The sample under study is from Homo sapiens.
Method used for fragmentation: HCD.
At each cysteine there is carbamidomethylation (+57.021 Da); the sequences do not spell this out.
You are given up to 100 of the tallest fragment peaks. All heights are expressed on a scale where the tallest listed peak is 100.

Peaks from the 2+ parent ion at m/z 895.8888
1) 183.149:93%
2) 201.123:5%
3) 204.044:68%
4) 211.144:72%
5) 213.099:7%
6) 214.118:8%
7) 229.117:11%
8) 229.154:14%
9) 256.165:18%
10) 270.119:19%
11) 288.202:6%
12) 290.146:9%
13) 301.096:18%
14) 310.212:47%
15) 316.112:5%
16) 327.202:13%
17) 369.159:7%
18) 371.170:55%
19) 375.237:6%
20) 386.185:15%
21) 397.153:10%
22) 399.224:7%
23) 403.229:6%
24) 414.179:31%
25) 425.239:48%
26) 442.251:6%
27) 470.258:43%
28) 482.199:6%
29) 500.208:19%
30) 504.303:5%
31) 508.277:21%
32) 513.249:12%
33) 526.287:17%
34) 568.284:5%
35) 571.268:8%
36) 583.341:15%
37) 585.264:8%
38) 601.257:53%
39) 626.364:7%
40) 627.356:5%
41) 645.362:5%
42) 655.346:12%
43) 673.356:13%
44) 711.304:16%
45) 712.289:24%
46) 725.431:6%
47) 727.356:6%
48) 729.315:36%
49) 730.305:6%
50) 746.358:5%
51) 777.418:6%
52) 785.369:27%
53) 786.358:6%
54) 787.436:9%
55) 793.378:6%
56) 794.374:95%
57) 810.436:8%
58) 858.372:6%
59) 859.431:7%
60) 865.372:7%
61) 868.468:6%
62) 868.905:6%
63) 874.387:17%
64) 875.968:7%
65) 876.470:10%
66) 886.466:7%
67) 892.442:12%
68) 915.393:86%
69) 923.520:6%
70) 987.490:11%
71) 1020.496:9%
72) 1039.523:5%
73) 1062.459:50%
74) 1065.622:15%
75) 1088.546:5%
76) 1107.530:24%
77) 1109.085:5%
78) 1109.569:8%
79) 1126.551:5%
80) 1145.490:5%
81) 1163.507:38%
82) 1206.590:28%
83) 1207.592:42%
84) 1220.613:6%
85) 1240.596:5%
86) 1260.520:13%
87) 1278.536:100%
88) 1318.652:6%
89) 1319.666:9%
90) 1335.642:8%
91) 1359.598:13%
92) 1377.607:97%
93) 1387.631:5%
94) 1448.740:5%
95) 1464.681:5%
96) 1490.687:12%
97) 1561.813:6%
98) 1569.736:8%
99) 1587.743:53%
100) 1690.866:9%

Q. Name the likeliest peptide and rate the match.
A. (+43.01)-CPIVDTFWQTETGGH
How sure: confident, 99%

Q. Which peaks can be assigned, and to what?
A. 1278.536 y_11, 1377.607 y_12, 794.374 y_14++, 183.149 internal-PI-CO, 915.393 y_8, 211.144 internal-PI, 204.044 b_1, 371.170 y_4, 601.257 y_6, 1587.743 y_14, 1062.459 b_8, 425.239 internal-PIVD, 310.212 internal-PIV, 1163.507 y_10, 729.315 b_6, 414.179 b_3, 785.369 y_14-H2O++, 712.289 y_7-NH3, 270.119 y_3, 500.208 y_5, 301.096 b_2, 526.287 internal-PIVDT, 386.185 a_3, 1359.598 y_12-H2O, 1260.520 y_11-H2O, 673.356 internal-PIVDTF, 513.249 b_4, 1490.687 y_13, 1569.736 y_14-H2O, 213.099 y_2, 858.372 b_7-H2O, 482.199 y_5-H2O, 1145.490 y_10-H2O

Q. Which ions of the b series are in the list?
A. b1, b2, b3, b4, b6 and b8.

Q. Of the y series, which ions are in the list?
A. y2, y3, y4, y5, y6, y8, y10, y11, y12, y13 and y14.

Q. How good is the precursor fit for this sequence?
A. Expected m/z 895.8938; deviation -5.5 ppm.